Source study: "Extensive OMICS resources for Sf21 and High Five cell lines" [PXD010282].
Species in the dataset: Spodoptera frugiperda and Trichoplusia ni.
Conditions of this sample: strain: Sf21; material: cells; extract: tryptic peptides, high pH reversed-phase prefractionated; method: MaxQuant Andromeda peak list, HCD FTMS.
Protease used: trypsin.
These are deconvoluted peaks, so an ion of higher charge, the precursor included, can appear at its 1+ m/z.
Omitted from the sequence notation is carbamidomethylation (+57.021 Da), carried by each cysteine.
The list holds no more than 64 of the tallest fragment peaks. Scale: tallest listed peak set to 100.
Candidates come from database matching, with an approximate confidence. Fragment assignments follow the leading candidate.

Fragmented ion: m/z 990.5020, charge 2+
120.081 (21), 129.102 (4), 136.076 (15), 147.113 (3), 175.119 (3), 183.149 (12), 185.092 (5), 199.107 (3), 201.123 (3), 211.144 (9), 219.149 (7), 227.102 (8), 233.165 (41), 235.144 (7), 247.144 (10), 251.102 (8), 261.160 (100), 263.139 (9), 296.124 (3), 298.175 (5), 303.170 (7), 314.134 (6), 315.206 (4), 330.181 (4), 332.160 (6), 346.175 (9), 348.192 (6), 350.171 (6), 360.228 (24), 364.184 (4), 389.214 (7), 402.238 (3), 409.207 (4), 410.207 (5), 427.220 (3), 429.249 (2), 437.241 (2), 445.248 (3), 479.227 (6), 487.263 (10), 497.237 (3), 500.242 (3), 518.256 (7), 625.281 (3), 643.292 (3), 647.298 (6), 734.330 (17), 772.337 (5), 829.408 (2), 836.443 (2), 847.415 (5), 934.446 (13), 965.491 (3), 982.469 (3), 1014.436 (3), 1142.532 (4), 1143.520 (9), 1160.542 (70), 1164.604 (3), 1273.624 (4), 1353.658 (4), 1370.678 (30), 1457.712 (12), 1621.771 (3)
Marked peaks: 147.113 y1+ +K, 389.214 y3+ +NQ, 518.256 y4+ +E, 647.298 y5+ +E, 734.330 y6+ +S, 847.415 y7+ +L, 934.446 y8+ +S, 1160.542 y10+ +PE, 1273.624 y11+ +L, 1370.678 y12+ +P, 1457.712 y13+ +S, 261.160 b2+ +IF, 360.228 b3+ +V, 129.102 y1-H2O+, 500.242 y4-H2O+, 829.408 y7-H2O+, 1142.532 y10-H2O+, 1143.520 y10-NH3+, 1353.658 y12-NH3+, 233.165 a2+, 183.149 int PL-CO, 185.092 int SP, 199.107 int PE-CO, 201.123 int SL, 211.144 int PL, 219.149 int FV-CO, 227.102 int PE, 235.144 int VY-CO, 247.144 int FV, 251.102 int YS, 263.139 int VY, 296.124 int PES-H2O, 298.175 int SPL, 314.134 int PES, 332.160 int VYS-H2O, 350.171 int VYS, 410.207 int FVY, 427.220 int LPES, 437.241 int PLPE, 497.237 int FVYS, 643.292 int PESLSE, 120.081 F immonium, 136.076 Y immonium
Top candidate: IFVYSPLPESLSEENQK
Estimated confidence: very strong
Chemical formula: C90H138N20O30 | Calculated monoisotopic mass: 1978.9888 Da | Intensity explained: 86% | Backbone bonds with an ion: 13 of 16 | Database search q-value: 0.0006 | Taxon: Spodoptera frugiperda | Neutral mass: 1978.989 Da | Order taken from the database: I1-F2, P8-E9, N15-Q16